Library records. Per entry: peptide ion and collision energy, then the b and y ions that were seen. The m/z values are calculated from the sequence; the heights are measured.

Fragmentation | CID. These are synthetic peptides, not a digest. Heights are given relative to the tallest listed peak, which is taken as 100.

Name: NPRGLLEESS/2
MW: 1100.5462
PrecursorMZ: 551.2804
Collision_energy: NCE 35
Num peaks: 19
193.082 9 y2
322.124 8 y3
368.204 8 b3
390.722 5 b7^2
425.226 3 b4
445.733 6 y8^2
451.167 31 y4
455.243 28 b8^2
494.259 15 y9^2
498.759 100 b9^2
538.310 19 b5
564.251 6 y5
651.394 43 b6
677.335 1 y6
734.357 5 y7
780.436 33 b7
890.458 1 y8
909.479 35 b8
996.511 2 b9

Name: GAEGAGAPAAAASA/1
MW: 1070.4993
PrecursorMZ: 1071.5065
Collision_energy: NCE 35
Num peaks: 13
514.226 4 b7
558.288 100 y7
611.278 3 b8
629.325 5 y8
682.315 16 b9
686.347 11 y9
753.353 43 b10
757.384 3 y10
814.405 20 y11
824.390 62 b11
895.427 96 b12
943.448 11 y12
982.459 84 b13

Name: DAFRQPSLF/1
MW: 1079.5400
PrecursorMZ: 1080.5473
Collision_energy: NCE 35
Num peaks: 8
463.255 4 y4
490.241 11 b4
618.299 8 b5
747.415 2 y6
802.384 2 b7
894.483 4 y7
915.468 10 b8
965.520 100 y8

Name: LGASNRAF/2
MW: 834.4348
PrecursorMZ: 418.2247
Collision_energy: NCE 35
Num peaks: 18
166.086 27 y1
171.113 62 b2
237.123 11 y2
242.150 30 b3
297.653 2 y5^2
300.167 2 b6^2
329.182 9 b4
333.172 33 y6^2
335.685 31 b7^2
361.683 7 y7^2
393.224 10 y3
443.225 2 b5
507.267 43 y4
594.299 97 y5
599.326 14 b6
665.337 100 y6
670.363 45 b7
722.358 98 y7